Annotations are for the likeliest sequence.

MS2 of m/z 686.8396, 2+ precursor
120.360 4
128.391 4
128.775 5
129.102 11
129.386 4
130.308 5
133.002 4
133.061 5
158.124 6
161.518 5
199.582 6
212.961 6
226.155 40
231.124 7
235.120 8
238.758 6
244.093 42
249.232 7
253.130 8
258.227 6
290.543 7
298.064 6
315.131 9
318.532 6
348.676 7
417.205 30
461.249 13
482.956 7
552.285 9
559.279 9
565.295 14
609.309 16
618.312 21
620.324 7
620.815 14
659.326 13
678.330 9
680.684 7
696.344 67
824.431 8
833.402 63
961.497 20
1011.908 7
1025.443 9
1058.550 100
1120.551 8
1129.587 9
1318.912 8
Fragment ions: 226.16 (internal-PK) | 235.12 (y2-H2O+) | 244.09 (b2+) | 253.13 (y2+) | 315.13 (b3+) | 348.68 (y6++) | 417.21 (y7++) | 565.30 (y10++) | 609.31 (y5+) | 620.32 (y11-H2O++) | 620.82 (y11-NH3++) | 659.33 (b6-H2O+) | 678.33 (parent-NH3++) | 696.34 (y6+) | 833.40 (y7+) | 961.50 (y8+) | 1058.55 (y9+) | 1120.55 (b10+) | 1129.59 (y10+)
Best candidate: DQAPKHSAERPH - 0.99
Elemental formula: C57H89N21O19 | Calculated monoisotopic mass: 1371.6644 Da | Error: +0.2 ppm | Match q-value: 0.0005 | Termini: one end was not made by the enzyme | Order not fixed by the main ion series: D1-Q2, A8-R10, P11-H12

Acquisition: This one is from Caenorhabditis elegans. The enzyme used for digestion was chymotrypsin.